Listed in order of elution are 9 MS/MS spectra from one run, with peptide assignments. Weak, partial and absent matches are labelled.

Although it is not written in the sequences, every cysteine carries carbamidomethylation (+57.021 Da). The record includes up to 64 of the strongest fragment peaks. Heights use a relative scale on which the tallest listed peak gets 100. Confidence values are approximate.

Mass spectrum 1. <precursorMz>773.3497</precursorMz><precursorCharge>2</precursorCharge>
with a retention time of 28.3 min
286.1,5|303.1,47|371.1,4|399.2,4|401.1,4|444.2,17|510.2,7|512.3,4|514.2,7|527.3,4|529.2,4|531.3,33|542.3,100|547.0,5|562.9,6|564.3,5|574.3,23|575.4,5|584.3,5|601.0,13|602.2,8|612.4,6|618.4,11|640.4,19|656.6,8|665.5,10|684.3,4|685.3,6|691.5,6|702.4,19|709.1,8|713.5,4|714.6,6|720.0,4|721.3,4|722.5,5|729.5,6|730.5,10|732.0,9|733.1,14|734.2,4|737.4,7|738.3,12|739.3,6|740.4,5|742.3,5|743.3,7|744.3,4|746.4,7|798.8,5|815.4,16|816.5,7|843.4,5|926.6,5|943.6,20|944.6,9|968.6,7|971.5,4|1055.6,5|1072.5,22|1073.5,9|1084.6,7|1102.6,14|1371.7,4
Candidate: unknown

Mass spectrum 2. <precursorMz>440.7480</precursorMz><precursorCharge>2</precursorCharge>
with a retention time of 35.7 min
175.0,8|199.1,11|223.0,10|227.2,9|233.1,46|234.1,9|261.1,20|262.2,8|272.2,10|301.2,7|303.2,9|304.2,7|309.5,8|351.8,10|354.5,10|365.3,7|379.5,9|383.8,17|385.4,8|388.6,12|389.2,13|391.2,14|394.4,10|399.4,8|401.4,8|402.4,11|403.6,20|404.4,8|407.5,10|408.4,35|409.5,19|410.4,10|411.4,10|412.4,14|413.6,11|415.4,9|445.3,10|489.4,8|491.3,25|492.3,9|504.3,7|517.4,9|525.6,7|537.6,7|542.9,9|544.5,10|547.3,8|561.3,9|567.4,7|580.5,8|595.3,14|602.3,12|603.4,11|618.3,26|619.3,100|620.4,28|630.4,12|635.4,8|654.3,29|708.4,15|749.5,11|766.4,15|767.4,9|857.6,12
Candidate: LLSTGFSR
Reliability: probable
Modifications: none; Cleavages seen: 5 of 7
Ions assigned: 175.0 = y(1) | 199.1 = a(2) | 227.2 = b(2) | 391.2 = y(3)-H2O | 415.4 = b(4) | 567.4 = y(5) | 619.3 = b(6) | 620.4 = b(6) M+1 | 654.3 = y(6) | 749.5 = y(7)-H2O

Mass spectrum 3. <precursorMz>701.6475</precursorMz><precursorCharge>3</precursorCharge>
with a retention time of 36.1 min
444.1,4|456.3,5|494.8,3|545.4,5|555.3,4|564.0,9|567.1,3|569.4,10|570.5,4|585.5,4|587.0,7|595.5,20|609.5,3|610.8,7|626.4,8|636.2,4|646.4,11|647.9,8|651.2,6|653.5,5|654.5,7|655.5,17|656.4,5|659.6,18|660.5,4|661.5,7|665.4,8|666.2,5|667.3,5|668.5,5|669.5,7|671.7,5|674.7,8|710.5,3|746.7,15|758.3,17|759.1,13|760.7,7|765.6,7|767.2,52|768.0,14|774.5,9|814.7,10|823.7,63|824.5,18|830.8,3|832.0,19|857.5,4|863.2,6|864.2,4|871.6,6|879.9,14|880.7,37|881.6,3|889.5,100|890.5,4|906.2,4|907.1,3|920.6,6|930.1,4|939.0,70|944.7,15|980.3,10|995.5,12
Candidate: no confident match

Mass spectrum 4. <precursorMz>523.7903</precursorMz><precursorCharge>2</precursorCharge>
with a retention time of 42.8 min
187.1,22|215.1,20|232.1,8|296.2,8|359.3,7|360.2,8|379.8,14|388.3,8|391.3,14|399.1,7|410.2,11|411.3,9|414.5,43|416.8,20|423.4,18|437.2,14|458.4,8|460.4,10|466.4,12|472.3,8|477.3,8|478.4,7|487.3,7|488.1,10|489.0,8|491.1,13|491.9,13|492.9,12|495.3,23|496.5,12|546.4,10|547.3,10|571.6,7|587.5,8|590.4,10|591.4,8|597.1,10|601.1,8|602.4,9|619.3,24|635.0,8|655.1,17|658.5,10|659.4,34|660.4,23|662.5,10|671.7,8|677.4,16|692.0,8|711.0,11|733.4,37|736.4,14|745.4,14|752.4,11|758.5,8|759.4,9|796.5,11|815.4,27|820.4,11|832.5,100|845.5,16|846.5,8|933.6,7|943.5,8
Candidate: none found

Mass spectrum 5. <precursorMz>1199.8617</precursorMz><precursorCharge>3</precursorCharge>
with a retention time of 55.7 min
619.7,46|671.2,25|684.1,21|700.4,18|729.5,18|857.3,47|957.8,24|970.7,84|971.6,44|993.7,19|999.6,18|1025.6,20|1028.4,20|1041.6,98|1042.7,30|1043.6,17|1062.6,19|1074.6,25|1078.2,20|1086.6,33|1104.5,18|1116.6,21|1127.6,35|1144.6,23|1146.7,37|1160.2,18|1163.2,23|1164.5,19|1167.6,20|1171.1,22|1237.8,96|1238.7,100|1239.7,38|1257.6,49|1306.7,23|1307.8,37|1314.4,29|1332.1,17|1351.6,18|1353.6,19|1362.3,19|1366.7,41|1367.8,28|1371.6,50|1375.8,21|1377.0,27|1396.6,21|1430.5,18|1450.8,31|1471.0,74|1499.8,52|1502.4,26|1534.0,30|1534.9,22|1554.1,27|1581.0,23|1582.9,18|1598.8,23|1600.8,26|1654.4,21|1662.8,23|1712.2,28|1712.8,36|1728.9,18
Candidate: no peptide assigned

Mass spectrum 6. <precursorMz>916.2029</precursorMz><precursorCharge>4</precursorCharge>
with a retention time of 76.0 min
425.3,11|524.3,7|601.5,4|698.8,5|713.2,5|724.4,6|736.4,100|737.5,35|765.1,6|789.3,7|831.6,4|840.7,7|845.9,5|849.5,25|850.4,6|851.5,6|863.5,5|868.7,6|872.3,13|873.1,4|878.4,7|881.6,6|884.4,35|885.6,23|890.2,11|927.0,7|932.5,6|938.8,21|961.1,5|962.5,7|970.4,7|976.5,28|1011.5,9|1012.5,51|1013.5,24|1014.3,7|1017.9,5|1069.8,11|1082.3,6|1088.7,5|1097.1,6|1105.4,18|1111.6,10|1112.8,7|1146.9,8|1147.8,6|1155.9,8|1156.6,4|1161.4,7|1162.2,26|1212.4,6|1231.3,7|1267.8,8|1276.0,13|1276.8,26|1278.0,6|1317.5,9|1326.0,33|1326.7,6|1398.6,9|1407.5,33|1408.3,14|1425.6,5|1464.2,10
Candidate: SDRIDAMTPTLGSSNNQLSSSFLQVYIPDYSVR
Reliability: probable
Modifications: none; Cleavages seen: 8 of 32
Ions assigned: 425.3 = y(7)^2+ | 524.3 = y(4) | 601.5 = b(11)^2+ | 736.4 = y(6) | 737.5 = y(6) M+1 | 789.3 = b(7) | 849.5 = y(7) | 850.4 = y(7) M+1 | 970.4 = b(9)-NH3 | 1012.5 = y(8) | 1013.5 = y(8) M+1 | 1111.6 = y(9) | 1155.9 = b(22)^2+ | 1231.3 = y(22)^2+ | 1276.0 = b(24)^2+ | 1326.0 = b(25)^2+ | 1398.6 = b(26)-NH3^2+ or b(26)-H2O^2+ | 1407.5 = b(26)^2+

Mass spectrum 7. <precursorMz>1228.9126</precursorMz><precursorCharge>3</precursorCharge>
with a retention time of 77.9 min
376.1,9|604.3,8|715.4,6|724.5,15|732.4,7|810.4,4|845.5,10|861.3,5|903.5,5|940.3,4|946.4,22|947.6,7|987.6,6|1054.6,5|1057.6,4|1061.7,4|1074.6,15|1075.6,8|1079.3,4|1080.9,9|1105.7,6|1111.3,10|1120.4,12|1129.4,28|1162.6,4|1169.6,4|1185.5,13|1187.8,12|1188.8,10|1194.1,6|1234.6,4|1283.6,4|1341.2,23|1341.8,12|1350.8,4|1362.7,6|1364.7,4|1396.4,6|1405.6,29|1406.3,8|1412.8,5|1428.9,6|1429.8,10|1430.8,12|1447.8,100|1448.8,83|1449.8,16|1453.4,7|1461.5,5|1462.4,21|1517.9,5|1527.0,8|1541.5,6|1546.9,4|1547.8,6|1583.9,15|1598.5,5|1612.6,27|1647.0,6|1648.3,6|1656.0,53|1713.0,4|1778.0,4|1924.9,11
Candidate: M[Oxidation]DLSGNEIEYMEPHVFETVPYLQTLQLDSNR
Reliability: probable
Other contenders: MDLSGNEIEYM[Oxidation]EPHVFETVPYLQTLQLDSNR [unlikely]
Modifications: oxidation on M1; Cleavages seen: 12 of 30
Ions assigned (best match): 376.1 = y(3) or b(3) | 604.3 = y(5) | 724.5 = y(12)^2+ | 732.4 = y(6) | 845.5 = y(7) | 946.4 = y(8) | 947.6 = y(8) M+1 | 987.6 = b(9)-H2O | 1057.6 = y(9)-NH3 | 1074.6 = y(9) | 1075.6 = y(9) M+1 | 1080.9 = y(18)^2+ | 1120.4 = y(19)-H2O^2+ | 1129.4 = y(19)^2+ | 1169.6 = y(10)-H2O | 1187.8 = y(10) | 1188.8 = y(10) M+1 | 1350.8 = y(11) | 1396.4 = y(23)-H2O^2+ | 1405.6 = y(23)^2+ | 1429.8 = y(12)-H2O | 1430.8 = y(12)-NH3 | 1447.8 = y(12) | 1448.8 = y(12) M+1 | 1541.5 = b(26)^2+ | 1546.9 = y(13)

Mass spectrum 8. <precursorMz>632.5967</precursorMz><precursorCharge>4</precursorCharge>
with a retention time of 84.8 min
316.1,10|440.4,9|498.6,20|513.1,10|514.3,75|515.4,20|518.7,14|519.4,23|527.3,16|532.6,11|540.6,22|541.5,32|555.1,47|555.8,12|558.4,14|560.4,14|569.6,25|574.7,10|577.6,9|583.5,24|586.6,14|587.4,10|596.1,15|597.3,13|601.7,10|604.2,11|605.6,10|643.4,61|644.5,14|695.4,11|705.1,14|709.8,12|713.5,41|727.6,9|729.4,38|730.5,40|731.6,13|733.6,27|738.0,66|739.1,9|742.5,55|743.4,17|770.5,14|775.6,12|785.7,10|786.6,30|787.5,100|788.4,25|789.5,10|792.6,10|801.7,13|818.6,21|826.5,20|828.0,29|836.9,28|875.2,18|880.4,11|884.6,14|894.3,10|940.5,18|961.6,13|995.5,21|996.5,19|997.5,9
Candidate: SGAVWLVINLGSGAFEALVEPVNGK
Reliability: probable
Modifications: none; Cleavages seen: 9 of 24
Ions assigned: 514.3 = y(5) | 515.4 = y(5) M+1 | 643.4 = y(6) | 644.5 = y(6) M+1 | 695.4 = b(7)-H2O | 713.5 = b(7) | 738.0 = y(15)^2+ | 742.5 = y(7) | 743.4 = y(7) M+1 | 801.7 = b(16)^2+ | 826.5 = b(8) | 836.9 = b(17)^2+ | 940.5 = b(9)

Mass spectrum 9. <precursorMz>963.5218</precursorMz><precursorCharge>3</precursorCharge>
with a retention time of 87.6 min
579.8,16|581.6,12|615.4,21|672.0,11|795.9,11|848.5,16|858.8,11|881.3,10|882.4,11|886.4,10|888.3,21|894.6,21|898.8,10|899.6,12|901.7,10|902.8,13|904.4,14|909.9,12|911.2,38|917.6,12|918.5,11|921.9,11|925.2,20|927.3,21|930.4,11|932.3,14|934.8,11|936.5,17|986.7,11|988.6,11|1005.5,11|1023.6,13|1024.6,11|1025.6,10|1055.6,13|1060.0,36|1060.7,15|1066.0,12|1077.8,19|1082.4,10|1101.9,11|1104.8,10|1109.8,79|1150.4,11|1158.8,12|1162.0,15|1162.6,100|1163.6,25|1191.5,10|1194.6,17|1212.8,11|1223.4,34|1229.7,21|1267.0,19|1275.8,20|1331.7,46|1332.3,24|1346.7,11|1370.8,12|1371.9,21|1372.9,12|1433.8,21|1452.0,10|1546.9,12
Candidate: LIGCGGIVM[Oxidation]ALGALLSALPEFLTHQYK
Reliability: confident
Modifications: oxidation on M9; Cleavages seen: 17 of 26
Ions assigned: 615.4 = b(13)^2+ | 672.0 = b(14)^2+ | 894.6 = y(16)^2+ | 917.6 = b(9) | 936.5 = y(7) | 986.7 = y(18)^2+ | 988.6 = b(10) | 1060.0 = y(19)^2+ | 1109.8 = y(20)^2+ | 1158.8 = b(12) | 1162.6 = y(9) | 1163.6 = y(9) M+1 | 1194.6 = y(22)^2+ | 1223.4 = y(23)^2+ | 1229.7 = b(13) | 1275.8 = y(10) | 1331.7 = y(25)^2+ | 1346.7 = y(11) | 1371.9 = b(26)^2+ | 1433.8 = y(12) | 1546.9 = y(13)

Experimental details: The study's record names Mus musculus and Rattus norvegicus. Experimental condition: material: brain membrane fraction; treatment: affinity purification with anti-NRX1-3; method: Orbitrap Elite, CID top10. Protease used: trypsin. The technique used to fragment the peptides was CID. MS2 resolution: low (0.5 m/z tolerance).